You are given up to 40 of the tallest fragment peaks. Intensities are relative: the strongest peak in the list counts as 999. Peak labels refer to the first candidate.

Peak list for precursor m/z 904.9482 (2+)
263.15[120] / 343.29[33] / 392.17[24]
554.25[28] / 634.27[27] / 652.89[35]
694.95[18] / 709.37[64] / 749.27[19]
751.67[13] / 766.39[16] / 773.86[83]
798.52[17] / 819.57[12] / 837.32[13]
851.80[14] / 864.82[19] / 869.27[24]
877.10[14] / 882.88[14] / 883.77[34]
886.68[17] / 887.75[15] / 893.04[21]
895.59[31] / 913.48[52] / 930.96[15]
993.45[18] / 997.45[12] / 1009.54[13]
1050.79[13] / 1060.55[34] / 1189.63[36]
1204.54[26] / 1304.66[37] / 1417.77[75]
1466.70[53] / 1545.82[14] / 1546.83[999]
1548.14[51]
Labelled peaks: {"y2": 263.15, "y3": 392.17, "y12": 1466.70, "b1": 343.29, "b3": 554.25, "b6": 913.48, "b7": 1060.55, "b8": 1189.63, "b9": 1304.66, "b10": 1417.77, "b11": 1546.83, "b11++": 773.86, "b4-NH3": 634.27, "b6-H2O": 895.59}
Candidates, best first:
* [TMT6plex]-IPNPDFFEDLEPF 0.99
Modifications: a TMT 6/10/11-plex tag on the N-terminus
Chemical formula: C84[13C]4H122N15[15N]O25
Intensity explained: 75%
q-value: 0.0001
Protein's organism: Rattus norvegicus
Observed mass: 1807.882 Da
Peptide ends: one end was not made by the enzyme

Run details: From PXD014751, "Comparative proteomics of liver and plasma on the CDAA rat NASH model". The origin of the sample is Rattus norvegicus. Rats were fed a choline-deficient L-amino acid-defined (CDAA) diet with cholesterol to induce NASH or a choline-supplemented (CSAA) control diet, and liver and plasma were profiled by TMT proteomics at 12 weeks to find fibrosis-predictive plasma biomarkers. Healthy and diseased animals were distributed equally across TMT plexes, and the results were integrated with liver RNA-Seq and histology. Conditions of this sample: strain: Han Wistar (RjHan:WI); time: 12 weeks on diet; diet: CDAA and CSAA animals mixed in one TMT plex. Proteolysis was carried out with trypsin. Instrument: Orbitrap Fusion Lumos (fragmentation by CID). Fragment tolerance: 0.5 m/z.